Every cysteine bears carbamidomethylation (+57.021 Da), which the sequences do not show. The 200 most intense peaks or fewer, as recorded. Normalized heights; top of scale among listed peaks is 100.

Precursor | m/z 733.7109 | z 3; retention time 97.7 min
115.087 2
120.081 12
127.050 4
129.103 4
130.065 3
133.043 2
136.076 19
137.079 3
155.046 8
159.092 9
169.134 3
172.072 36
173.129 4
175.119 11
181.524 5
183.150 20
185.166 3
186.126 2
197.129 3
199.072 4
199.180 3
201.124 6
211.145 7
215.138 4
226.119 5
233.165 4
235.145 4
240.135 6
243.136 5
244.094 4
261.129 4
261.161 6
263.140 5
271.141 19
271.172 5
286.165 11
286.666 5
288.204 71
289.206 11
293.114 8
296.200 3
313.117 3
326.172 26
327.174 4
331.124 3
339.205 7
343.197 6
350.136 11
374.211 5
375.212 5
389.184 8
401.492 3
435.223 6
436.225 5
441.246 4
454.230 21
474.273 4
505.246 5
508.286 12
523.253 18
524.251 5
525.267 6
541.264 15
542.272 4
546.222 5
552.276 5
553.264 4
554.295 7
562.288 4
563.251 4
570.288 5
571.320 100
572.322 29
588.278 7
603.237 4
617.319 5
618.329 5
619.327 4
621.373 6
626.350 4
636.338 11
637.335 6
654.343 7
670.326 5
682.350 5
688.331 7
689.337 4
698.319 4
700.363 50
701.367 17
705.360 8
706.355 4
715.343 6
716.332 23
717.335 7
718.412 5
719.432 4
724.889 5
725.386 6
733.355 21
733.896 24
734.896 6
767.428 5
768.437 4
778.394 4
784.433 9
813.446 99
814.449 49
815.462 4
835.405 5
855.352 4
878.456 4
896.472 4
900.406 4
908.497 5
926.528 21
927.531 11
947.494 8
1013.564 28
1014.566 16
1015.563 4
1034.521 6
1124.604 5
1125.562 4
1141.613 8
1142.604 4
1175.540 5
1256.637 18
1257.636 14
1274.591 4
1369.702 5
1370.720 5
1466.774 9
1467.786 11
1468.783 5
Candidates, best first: {"GNVYEGIPLDQSILEPADLR": "90%"}
Elemental formula: C97H155N25O33; Mass error: -5.0 ppm; Explained intensity: 68%; Bond coverage: 14 of 19; Stretches of unproven order: G1-N2, Y4-E5, G6-I7, P8-L9, A17-D18
Fragment matches:
  136.08 imm Y
  137.08 imm Y iso1
  155.05 b2-NH3
  172.07 b2
  173.13 internal-SI-CO
  175.12 y1
  183.15 internal-IP-CO
  201.12 internal-SI
  211.15 internal-IP
  215.14 internal-LE-CO
  235.15 internal-VY-CO
  243.14 internal-LE
  244.09 internal-DQ
  263.14 internal-VY
  271.14 b3
  286.17 y5 2+
  286.67 y5 2+ iso1
  288.20 y2
  289.21 y2 iso1
  293.11 internal-YE
  313.12 internal-DQS-H2O
  326.17 internal-PLD
  327.17 internal-PLD iso1
  331.12 internal-DQS
  350.14 internal-YEG
  454.23 internal-PLDQ
  474.27 y4
  541.26 internal-PLDQS
  542.27 internal-PLDQS iso1
  546.22 b5-NH3
  554.30 y5-NH3
  563.25 b5
  571.32 y5
  572.32 y5 iso1
  603.24 b6-NH3
  654.34 internal-PLDQSI
  682.35 y6-H2O
  700.36 y6
  701.37 y6 iso1
  715.34 b7-H2O
  716.33 b7-NH3
  717.34 b7-NH3 iso1
  724.89 y13-H2O 2+
  725.39 y13-NH3 2+
  813.45 y7
  814.45 y7 iso1
  926.53 y8
  927.53 y8 iso1
  1013.56 y9
  1014.57 y9 iso1
  1015.56 y9 iso2
  1124.60 y10-NH3
  1141.61 y10
  1256.64 y11
  1257.64 y11 iso1
  1466.77 y13
  1467.79 y13 iso1
  1468.78 y13 iso2

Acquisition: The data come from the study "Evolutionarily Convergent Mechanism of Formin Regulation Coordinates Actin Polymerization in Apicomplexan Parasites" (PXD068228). Species: Toxoplasma gondii ME49. Sample details: strain: ME49; extract: in-gel tryptic digest. Peptides were produced with trypsin as the protease. Which instrument? Orbitrap Eclipse.